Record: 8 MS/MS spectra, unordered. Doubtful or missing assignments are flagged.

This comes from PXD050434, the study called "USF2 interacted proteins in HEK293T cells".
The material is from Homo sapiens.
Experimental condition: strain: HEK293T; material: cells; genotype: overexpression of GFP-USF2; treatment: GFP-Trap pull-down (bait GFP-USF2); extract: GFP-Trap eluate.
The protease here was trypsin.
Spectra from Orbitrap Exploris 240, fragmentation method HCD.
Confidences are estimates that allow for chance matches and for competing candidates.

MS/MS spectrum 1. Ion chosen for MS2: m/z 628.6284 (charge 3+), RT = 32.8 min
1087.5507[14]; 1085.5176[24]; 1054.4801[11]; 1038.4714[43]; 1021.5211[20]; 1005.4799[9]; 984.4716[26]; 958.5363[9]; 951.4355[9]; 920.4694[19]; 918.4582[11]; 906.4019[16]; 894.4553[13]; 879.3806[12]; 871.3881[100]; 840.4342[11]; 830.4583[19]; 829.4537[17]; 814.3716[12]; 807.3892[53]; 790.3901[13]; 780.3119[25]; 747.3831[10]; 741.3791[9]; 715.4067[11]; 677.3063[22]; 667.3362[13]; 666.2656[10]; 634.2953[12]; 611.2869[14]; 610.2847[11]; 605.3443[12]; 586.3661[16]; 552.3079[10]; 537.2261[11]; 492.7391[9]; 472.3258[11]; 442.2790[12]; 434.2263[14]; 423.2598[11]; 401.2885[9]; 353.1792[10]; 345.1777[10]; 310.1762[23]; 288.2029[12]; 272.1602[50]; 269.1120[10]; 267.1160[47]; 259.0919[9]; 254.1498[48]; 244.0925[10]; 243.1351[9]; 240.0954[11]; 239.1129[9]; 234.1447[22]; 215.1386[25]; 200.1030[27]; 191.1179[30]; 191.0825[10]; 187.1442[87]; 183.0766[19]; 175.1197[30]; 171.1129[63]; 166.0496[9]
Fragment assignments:
ion	m/z
y2 +SK	234.1447
y4 +AE	434.2263
y6 +NE	677.3063
y7 +L	790.3901
y9 +GA	918.4582
y10 +S	1005.4799
b2 +AQ	200.1030
b5 +AE[+23.9581]L	537.2261
b6 +E	666.2656
b7 +N	780.3119
b8 +V	879.3806
y3-H2O	345.1777
b2-NH3	183.0766
Best candidate: AQAELENVSGALNEAESK, carrying an aluminium ion in place of three protons (+23.958 Da) at an undetermined site 90%
Measured neutral mass: 1882.863 Da

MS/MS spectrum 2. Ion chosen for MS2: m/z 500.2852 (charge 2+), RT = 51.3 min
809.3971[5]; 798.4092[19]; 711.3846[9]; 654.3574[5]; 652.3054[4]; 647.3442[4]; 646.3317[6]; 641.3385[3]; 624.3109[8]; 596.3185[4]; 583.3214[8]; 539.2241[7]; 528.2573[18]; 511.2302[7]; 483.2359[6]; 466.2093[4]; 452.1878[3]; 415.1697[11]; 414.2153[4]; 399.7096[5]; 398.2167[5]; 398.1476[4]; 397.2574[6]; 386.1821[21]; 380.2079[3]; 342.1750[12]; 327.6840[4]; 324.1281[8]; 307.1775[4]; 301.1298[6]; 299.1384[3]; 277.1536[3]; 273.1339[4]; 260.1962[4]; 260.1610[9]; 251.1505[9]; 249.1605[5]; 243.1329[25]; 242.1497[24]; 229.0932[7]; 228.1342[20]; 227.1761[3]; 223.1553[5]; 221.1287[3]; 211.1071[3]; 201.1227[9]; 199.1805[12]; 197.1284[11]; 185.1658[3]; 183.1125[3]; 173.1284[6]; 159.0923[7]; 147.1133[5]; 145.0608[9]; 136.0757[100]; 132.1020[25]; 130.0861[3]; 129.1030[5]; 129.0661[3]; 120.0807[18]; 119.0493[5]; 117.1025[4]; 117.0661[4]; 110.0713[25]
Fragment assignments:
ion	m/z
y1 +L	132.1020
y2 +Q	260.1610
b2 +IN	228.1342
b3 +N	342.1750
b4 +W	528.2573
b5 +I	641.3385
y2-H2O	242.1497
y2-NH3	243.1329
b2-NH3	211.1071
b4-NH3	511.2302
b5-NH3	624.3109
NWI internal	414.2153
NNW internal	415.1697
Imm-W	159.0923
Best candidate: INNWIVQL 99%
PTMs: none; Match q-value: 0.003; Measured neutral mass: 998.556 Da

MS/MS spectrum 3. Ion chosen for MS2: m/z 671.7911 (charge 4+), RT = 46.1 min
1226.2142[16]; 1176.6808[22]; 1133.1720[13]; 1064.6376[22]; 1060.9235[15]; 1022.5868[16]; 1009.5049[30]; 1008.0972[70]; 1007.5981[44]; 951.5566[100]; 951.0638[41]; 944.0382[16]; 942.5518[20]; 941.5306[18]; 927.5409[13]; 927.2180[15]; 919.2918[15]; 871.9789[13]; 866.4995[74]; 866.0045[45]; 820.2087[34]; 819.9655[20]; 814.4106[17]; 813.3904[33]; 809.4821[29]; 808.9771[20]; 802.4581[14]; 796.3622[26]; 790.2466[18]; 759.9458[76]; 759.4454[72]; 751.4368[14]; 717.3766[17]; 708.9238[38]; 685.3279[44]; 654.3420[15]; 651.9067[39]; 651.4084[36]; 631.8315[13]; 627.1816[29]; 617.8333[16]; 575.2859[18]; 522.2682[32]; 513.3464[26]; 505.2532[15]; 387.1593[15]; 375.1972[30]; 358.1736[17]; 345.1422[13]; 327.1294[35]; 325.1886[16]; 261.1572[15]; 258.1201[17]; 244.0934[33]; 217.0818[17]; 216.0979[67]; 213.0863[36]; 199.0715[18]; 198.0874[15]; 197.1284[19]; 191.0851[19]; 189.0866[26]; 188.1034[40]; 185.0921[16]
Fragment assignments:
ion	m/z
y2 +NK	261.1572
y3 +N	375.1972
y3++	188.1034
y4 +F	522.2682
y5 +Y	685.3279
y6 +Q	813.3904
y8 +PV	1009.5049
y8++	505.2532
b2 +SE	217.0818
b3 +Q	345.1422
b5 +E[+23.9581]E	627.1816
b6 +Y	790.2466
b7 +E	919.2918
y3-NH3	358.1736
y6-NH3	796.3622
b2-H2O	199.0715
b3-H2O	327.1294
a2	189.0866
PVQ internal	325.1886
Best candidate: SEQEEYEAEGIAWEPVQYFNNK, carrying an aluminium ion in place of three protons (+23.958 Da) at an undetermined site 90%
Measured neutral mass: 2683.135 Da

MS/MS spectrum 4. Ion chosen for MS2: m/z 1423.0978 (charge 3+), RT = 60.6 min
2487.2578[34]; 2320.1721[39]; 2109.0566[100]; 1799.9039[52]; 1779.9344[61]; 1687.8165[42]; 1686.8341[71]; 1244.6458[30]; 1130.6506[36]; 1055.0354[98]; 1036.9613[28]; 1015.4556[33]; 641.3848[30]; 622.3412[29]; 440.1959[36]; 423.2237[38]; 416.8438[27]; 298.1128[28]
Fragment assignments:
ion	m/z
y9	1015.4556
y15	1686.8341
y16 +I	1799.9039
y19 +PPD	2109.0566
y19++	1055.0354
y23	2487.2578
b6	641.3848
b10	1130.6506
LPPD internal	423.2237
PPMN internal	440.1959
Best candidate: LLEIATKPTYPPMNPIPAPLPPDIPSFNLIGDSLSFDFK picked at isotope +1 55%; or something else 45%
Measured neutral mass: 4266.272 Da (M+1 peak)

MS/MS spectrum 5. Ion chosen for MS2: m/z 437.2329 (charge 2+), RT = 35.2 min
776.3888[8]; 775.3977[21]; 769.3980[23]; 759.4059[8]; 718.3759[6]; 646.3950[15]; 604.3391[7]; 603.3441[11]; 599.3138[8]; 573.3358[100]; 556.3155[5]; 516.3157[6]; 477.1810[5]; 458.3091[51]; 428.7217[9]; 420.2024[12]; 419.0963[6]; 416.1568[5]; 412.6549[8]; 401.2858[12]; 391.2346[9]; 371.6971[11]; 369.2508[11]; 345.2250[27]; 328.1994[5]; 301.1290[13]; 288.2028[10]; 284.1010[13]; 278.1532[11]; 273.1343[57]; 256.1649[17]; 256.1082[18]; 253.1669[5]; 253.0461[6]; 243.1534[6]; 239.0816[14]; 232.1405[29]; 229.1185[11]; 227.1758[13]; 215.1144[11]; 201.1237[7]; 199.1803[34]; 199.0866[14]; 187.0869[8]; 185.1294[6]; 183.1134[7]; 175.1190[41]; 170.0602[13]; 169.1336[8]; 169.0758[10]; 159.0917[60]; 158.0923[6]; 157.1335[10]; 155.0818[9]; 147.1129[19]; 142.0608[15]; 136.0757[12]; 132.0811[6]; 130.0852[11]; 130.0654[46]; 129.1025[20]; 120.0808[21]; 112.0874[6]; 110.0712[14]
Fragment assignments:
ion	m/z
y1 +R	175.1190
y2 +G	232.1405
y3 +I	345.2250
y4 +L	458.3091
y5 +D	573.3358
b2 +NW	301.1290
b3 +D	416.1568
y1-NH3	158.0923
y2-NH3	215.1144
y3-NH3	328.1994
y6-NH3++	371.6971
b2-NH3	284.1010
a2	273.1343
parent-NH3++	428.7217
LI-CO internal	199.1803
DL-CO internal	201.1237
LI internal	227.1758
DL internal	229.1185
Imm-R-NH3	112.0874
Imm-W	159.0917
Best candidate: NWDLIGR 99%
PTMs: none; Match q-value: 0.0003; Measured neutral mass: 872.451 Da

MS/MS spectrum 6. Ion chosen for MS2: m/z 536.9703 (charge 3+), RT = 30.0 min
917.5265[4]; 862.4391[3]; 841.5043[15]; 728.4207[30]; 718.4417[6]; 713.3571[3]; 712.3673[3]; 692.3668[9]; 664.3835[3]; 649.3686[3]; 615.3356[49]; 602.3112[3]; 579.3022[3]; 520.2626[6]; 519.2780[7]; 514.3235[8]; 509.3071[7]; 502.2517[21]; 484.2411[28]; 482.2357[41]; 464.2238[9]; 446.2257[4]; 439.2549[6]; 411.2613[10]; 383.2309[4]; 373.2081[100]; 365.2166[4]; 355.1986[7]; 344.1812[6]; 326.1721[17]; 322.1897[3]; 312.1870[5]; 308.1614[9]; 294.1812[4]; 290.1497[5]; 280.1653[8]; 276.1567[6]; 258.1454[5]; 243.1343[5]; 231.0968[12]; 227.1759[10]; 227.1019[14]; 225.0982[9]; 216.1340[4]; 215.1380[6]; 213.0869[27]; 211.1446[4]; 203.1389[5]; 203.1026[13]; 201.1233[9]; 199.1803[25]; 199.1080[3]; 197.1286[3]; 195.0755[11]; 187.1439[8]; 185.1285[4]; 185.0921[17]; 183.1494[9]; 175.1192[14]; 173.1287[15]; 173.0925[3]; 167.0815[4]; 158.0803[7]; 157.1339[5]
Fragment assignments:
ion	m/z
y2 +AL	203.1389
y5 +PLT	514.3235
y9	917.5265
b2 +HS	225.0982
b5 +ISG	482.2357
b6++ +P	290.1497
b7 +I	692.3668
b10++ +STS	484.2411
y2-H2O	185.1285
b5-H2O	464.2238
b9-H2O	862.4391
Best candidate: HSISGPISTSKPLTAL 80%; or something else 20%
Measured neutral mass: 1607.889 Da

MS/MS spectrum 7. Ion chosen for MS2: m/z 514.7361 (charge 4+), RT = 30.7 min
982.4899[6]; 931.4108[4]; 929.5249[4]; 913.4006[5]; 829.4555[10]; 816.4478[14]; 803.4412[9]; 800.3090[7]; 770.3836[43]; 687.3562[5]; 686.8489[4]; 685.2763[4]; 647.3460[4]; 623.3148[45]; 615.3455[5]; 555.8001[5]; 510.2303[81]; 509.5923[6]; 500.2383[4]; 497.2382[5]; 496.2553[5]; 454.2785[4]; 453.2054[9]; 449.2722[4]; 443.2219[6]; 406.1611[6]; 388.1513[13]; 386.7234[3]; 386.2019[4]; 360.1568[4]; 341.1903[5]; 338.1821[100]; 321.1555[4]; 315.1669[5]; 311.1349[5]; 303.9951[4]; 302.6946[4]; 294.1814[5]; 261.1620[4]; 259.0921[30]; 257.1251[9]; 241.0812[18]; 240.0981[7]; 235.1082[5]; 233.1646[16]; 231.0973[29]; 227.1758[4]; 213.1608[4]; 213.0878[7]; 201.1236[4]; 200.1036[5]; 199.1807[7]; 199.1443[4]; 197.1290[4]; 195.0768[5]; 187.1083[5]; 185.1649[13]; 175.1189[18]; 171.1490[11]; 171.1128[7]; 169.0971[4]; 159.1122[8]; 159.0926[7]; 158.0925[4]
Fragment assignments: none
Best candidate: unknown
Measured neutral mass: 2054.915 Da

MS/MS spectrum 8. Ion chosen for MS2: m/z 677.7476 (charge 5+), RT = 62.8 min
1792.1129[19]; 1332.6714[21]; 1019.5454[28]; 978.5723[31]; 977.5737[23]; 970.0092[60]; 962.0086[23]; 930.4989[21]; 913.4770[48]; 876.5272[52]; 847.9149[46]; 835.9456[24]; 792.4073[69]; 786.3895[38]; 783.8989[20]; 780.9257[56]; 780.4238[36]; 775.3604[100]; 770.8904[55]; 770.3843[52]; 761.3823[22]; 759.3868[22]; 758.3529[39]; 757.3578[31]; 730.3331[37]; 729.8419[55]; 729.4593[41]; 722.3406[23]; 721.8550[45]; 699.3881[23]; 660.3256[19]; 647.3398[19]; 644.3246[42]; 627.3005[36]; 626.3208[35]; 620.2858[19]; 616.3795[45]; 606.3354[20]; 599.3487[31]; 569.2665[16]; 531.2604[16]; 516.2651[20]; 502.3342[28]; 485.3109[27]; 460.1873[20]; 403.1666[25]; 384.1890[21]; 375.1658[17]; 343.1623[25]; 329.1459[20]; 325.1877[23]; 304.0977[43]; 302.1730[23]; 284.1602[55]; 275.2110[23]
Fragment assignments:
ion	m/z
y2 +KK	275.2110
y4 +NL	502.3342
y5 +N	616.3795
y6 +I	729.4593
y7 +F	876.5272
y8 +T	977.5737
y13++	792.4073
y15++ +LE	913.4770
y16++ +L	970.0092
y17++ +V	1019.5454
b3 +TSL	302.1730
b6 +LDN	644.3246
b7 +M	775.3604
y4-NH3	485.3109
y5-NH3	599.3487
y13-NH3++	783.8989
y14-H2O++	847.9149
b3-H2O	284.1602
b6-H2O	626.3208
b6-NH3	627.3005
b7-H2O	757.3578
b7-NH3	758.3529
GDM internal	304.0977
PLN internal	325.1877
GVGD internal	329.1459
LDN internal	343.1623
VGDM internal	403.1666
Best candidate: TSLLDNMIGVGDMVLLEPLNEETFINNLKK, carrying an aluminium ion in place of three protons (+23.958 Da) at an undetermined site 40%; or something else 60%
Measured neutral mass: 3383.702 Da